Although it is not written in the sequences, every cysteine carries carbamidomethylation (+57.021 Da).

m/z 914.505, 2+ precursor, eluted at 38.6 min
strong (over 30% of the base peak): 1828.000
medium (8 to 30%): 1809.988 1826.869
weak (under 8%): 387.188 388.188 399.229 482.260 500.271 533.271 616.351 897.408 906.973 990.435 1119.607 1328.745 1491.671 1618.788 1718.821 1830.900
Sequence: EKELPLTESLALTIDR
Probability correct: 0.60
Could also be: none in contention
Observed mass: 1826.995 Da
Matched peaks:
b3: 387.188
b4-18: 482.260
b4: 500.271
y11^2+: 616.351
y12: 1328.745
p: 1828.000

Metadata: Species in the dataset: Saccharomyces cerevisiae and Escherichia coli str. K-12 substr. W3110. Experimental condition: extract: newly synthesised protein eluate (amino acid-blocked streptavidin beads). Protease used: trypsin. Instrument = Bruker Daltonics timsTOF series.